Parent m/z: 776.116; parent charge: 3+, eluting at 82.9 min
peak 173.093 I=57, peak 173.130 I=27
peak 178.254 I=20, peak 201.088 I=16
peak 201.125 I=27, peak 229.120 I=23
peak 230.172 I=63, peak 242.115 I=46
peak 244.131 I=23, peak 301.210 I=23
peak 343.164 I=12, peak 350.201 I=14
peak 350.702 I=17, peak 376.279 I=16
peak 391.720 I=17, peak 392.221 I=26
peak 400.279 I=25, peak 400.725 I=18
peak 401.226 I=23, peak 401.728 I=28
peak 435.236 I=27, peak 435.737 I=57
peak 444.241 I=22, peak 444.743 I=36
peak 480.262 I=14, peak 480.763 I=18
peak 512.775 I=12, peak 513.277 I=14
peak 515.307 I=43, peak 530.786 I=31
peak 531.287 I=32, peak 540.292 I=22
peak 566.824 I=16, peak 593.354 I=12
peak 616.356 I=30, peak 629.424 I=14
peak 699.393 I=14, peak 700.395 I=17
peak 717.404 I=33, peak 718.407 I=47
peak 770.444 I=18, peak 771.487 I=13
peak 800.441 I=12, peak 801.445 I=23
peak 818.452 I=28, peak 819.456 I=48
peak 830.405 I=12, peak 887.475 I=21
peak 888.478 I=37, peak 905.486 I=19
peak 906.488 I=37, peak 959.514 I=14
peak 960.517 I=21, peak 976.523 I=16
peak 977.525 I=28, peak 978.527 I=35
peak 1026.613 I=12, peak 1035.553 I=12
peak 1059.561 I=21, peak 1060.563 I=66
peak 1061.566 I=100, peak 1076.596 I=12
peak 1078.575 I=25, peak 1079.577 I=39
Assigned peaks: 376.279 = y(1) +K(tmt), 629.424 = y(4) +PGV, 515.307 = y(7)^2 +DER, 593.354 = y(8)^2 +R, 400.279 = b(2) +(tmt)-LG, 1026.613 = b(8), 905.486 = y(14)-H2O^2, 770.444 = prec-NH3^3, 230.172 = cleaved tag
Potential peptides: {"(tmt)-LGVEAVLDDRDERPGVK(tmt)": "very likely, 90%"}
Modifications: a TMT 6/10/11-plex tag on the N-terminus and a TMT 6/10/11-plex tag on K17
Matched intensity: 13%
Organism: Desulfitobacterium hafniense
Measured neutral mass: 2325.326 Da
Residues whose order the peaks leave open: L1-G2, V3-D8, D11-R13, P14-V16

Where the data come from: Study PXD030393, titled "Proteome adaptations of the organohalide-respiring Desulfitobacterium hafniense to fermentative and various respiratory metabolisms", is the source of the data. Sample organism: Desulfitobacterium hafniense DCB-2. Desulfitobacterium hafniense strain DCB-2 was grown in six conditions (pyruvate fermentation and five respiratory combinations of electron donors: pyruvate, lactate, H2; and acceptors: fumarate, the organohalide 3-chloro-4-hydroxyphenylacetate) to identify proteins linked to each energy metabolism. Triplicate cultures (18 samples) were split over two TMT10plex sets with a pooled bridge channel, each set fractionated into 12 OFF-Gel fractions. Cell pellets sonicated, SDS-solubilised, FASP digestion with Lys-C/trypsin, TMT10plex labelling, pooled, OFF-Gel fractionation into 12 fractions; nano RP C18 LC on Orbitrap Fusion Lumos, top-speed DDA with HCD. Sample conditions: strain: DCB-2; material: cells; extract: OFF-Gel peptide fraction; fraction: 01. Cleavage enzyme: trypsin. Instrument used: Orbitrap Fusion Lumos. Fragmentation used: HCD.